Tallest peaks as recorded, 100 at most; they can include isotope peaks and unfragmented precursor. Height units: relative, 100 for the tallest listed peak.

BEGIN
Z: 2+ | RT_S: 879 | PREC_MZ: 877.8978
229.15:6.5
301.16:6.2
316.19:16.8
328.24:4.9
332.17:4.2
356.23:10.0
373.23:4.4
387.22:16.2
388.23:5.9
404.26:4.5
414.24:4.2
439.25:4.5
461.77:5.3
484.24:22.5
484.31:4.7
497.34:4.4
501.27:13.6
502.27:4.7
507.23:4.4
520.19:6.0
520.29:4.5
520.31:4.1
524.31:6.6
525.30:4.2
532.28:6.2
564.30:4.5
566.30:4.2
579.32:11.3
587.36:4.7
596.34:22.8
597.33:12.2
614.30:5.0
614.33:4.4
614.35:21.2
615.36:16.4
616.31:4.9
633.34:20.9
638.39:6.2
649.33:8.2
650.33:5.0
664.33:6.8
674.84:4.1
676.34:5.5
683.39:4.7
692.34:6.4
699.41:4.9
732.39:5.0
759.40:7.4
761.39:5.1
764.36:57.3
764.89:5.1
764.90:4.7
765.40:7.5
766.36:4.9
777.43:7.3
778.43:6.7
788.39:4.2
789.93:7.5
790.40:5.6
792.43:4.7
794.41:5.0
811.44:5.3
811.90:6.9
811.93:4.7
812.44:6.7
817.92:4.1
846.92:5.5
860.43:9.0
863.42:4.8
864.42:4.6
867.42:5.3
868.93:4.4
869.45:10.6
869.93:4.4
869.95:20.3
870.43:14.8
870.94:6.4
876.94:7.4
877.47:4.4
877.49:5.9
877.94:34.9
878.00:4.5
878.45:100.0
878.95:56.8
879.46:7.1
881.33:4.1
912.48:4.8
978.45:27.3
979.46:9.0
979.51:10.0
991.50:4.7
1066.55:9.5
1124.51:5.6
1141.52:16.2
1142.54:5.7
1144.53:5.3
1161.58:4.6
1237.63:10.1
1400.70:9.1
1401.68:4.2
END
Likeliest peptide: SLDANLYDVDSSNEGR (confidence 99%)
Formula: C71H111N21O31 | Theoretical neutral mass: 1753.7755 Da | Intensity explained: 29% | Cleavages seen: 8 of 15 | Species: Saccharomyces cerevisiae | Specificity: one end was not made by the enzyme | Stretches of unproven order: S1-D3, S11-R16
Peak assignments:
ion	m/z
y6	649.33
y7	764.36
y8	863.42
y9	978.45
y10	1141.52
b3	316.19
b4	387.22
b5	501.27
b6	614.35
b7	777.43
b9	991.50
y10-NH3	1124.51
b5-NH3	484.24
b6-H2O	596.34
b7-H2O	759.40
parent-H2O 2+	868.93
b4 M+1	388.23
b5 M+1	502.27
y9 M+1	979.46
y10 M+1	1142.54

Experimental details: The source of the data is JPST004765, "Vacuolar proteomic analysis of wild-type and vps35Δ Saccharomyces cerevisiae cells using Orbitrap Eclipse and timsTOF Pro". Species: Saccharomyces cerevisiae. Recorded for this sample: strain: BY4741; material: isolated vacuoles; genotype: wild type; time: stationary phase. Proteolytic enzyme: trypsin. Fragment tolerance: 0.5 m/z.